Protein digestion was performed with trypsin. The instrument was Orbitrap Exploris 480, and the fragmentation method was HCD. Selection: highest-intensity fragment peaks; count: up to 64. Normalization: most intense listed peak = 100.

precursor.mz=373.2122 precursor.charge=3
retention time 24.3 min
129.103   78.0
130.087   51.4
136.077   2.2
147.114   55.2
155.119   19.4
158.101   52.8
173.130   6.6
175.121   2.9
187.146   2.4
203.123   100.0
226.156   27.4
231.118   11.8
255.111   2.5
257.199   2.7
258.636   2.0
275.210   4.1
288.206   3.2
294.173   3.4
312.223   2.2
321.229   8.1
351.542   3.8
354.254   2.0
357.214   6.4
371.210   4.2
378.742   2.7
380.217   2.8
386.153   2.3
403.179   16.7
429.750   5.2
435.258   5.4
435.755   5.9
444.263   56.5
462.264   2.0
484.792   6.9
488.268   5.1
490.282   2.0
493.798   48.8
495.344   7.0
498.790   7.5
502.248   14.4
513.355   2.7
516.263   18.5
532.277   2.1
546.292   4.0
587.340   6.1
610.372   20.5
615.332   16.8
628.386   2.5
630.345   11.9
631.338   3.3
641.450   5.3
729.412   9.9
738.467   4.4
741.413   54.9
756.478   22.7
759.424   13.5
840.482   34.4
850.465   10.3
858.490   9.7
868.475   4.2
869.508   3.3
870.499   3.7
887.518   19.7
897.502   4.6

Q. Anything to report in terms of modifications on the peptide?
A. No modifications to list.

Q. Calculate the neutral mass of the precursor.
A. That works out to 1116.615 Da: (m/z − 1.00728) × 3.

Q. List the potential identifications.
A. {"MVMDRLPKK": "firm, 99%"}

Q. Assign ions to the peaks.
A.
y1	147.11
y2	275.21
y5	641.45
y5^2+	321.23
y6	756.48
y6^2+	378.74
y7	887.52
y7^2+	444.26
y8^2+	493.80
b2	231.12
y1-18	129.10
y1-17	130.09
y2-18	257.20
y3-18	354.25
y6-18	738.47
y7-18	869.51
y7-17	870.50
y7-18^2+	435.26
y7-17^2+	435.76
y8-18^2+	484.79
a2	203.12
internal-PK	226.16
internal-MDR	403.18
internal-RLPK	495.34
internal-VMDR	502.25
internal-MDRL	516.26

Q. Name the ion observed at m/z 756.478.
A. The ion y6 gives the peak at m/z 756.478; it corresponds to the last 6 residues (DRLPKK), charge 1+.

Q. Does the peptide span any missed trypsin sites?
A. The peptide has 2, after R5 and K8.